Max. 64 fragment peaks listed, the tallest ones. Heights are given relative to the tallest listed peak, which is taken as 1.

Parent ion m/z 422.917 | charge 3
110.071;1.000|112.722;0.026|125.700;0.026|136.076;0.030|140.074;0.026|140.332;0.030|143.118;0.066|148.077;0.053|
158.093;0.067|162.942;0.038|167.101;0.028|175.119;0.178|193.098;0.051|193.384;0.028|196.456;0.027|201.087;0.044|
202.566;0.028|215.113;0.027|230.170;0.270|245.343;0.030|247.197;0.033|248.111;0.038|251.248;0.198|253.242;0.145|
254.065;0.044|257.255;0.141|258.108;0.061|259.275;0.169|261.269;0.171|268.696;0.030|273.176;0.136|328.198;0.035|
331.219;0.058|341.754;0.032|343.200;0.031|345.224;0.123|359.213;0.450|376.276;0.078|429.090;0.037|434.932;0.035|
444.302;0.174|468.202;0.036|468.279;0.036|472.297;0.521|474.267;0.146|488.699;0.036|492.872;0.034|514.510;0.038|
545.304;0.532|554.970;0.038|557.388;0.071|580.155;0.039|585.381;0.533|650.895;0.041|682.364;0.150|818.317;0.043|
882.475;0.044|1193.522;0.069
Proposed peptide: (+229.16)-EILHAEGIR [confident, 99%]
Theoretical neutral mass: 1265.7295 Da
Share of listed intensity explained: 66%
Precursor neutral mass: 1265.729 Da
Order not fixed by the main ion series: G7-I8
Fragment assignments:
| m/z | ion |
|---|---|
| 175.119 | y1 |
| 345.224 | y3 |
| 474.267 | y4 |
| 545.304 | y5 |
| 682.364 | y6 |
| 359.213 | b1 |
| 472.297 | b2 |
| 585.381 | b3 |
| 158.093 | y1-17 |
| 328.198 | y3-17 |
| 331.219 | a1 |
| 444.302 | a2 |
| 557.388 | a3 |
| 201.087 | int AE |
| 258.108 | int AEG |
| 110.071 | imm H |
| 230.170 | whole tag |

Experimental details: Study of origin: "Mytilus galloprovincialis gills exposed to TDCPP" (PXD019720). Taxonomy: Mytilus galloprovincialis. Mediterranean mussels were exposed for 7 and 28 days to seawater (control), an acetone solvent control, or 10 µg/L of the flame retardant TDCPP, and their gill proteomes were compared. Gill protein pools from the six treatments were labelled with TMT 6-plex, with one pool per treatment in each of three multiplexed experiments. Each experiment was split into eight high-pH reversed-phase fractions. Recorded for this sample: run type: fraction series; material: gills; mixed conditions: control, solvent control (acetone) and TDCPP 10 µg/L at 7 and 28 days; extract: high pH reversed-phase peptide fraction; fraction: fraction 3. Proteolytic enzyme: trypsin. The instrument used was LTQ Orbitrap Elite.